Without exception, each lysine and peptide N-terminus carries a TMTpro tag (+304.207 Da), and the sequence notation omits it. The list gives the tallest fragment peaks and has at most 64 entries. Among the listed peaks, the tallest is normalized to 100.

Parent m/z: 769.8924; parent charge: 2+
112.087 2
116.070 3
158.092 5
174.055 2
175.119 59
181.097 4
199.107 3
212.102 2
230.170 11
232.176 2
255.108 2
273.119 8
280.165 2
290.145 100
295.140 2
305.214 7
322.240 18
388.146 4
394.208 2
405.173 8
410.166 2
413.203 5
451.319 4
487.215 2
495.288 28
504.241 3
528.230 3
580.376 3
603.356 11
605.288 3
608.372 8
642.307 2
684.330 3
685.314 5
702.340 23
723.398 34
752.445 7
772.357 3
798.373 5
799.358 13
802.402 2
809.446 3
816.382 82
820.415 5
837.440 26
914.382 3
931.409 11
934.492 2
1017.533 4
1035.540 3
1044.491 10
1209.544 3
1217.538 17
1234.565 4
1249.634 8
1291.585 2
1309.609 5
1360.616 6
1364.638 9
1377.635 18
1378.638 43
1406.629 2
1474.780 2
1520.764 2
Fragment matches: 175.119 [y1 +R]; 290.145 [y2 +D]; 405.173 [y3 +D]; 504.241 [y4 +V]; 605.288 [y5 +T]; 702.340 [y6 +P]; 816.382 [y7 +N]; 931.409 [y8 +D]; 1044.491 [y9 +I]; 495.288 [b1 +W[+3.9949]]; 608.372 [b2 +I]; 723.398 [b3 +D]; 837.440 [b4 +N]; 934.492 [b5 +P]; 1035.540 [b6 +T]; 1249.634 [b8 +VD]; 158.092 [y1-NH3]; 273.119 [y2-NH3]; 388.146 [y3-NH3]; 487.215 [y4-NH3]; 684.330 [y6-H2O]; 685.314 [y6-NH3]; 798.373 [y7-H2O]; 799.358 [y7-NH3]; 914.382 [y8-NH3]; 820.415 [b4-NH3]; 1017.533 [b6-H2O]; 580.376 [a2]; 809.446 [a4]; 181.097 [internal PT-H2O]; 199.107 [internal PT]; 212.102 [internal NP]; 413.203 [internal PTVD]; 528.230 [internal PTVDD]; 112.087 [R-NH3 immonium]; 305.214 [cleaved tag]
Sequences that fit: {"W[+3.9949]IDNPTVDDR": 0.90}
Modifications: oxidation to kynurenine on W1; Formula: C60[13C]7H104N16[15N]2O23; Precursor error: +0.3 ppm; Cleavages seen: 9 of 9; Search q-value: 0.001; From protein: Vinculin (Vcl, Q64727); Location: 503-512; Protein's organism: Mus musculus; Order not fixed by the main ion series: none

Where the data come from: Species sampled: Mus musculus. Sample details: strain: C57BL/6J; genotype: wild type; mixed in run: ages 6, 15, 24 and 30 months. Digestion: trypsin. Mass spectrometer: Orbitrap Fusion Lumos.